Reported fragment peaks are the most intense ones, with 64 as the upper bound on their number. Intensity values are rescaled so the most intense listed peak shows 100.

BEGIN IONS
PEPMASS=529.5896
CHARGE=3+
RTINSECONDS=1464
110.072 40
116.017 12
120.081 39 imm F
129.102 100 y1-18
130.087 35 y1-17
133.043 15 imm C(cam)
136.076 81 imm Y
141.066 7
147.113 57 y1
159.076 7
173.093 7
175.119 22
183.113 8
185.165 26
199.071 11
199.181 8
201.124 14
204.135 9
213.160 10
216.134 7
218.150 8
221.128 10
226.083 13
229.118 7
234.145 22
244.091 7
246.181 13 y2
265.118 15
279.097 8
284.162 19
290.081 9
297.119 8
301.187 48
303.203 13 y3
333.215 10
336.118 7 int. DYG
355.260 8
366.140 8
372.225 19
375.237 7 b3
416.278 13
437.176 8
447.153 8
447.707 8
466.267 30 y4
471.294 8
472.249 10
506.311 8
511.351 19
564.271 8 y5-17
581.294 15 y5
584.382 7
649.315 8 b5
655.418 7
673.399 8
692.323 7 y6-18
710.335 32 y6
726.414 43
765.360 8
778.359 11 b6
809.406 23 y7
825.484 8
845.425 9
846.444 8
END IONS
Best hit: KVFNC(+57.02)EVEDYGVK
Probability correct: 99%
Modified residues: carbamidomethylation on C5 | Chemical formula: C70H107N17O23S | Theoretical neutral mass: 1585.7446 Da | Matched intensity: 46% | Cleavages seen: 9 of 12 | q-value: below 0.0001 | Protein match: SPRY domain containing protein (EmuJ_000446700, A0A068XYB7) | Location: 891-903

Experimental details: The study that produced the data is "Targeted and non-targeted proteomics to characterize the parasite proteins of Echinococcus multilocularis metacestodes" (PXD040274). In terms of species, the sample is from Echinococcus multilocularis. Recorded for this sample: material: metacestode vesicle tissue; method: nanoLC C18, Q Exactive, data-dependent label-free. For digestion, trypsin was used. Peptide fragmentation: HCD.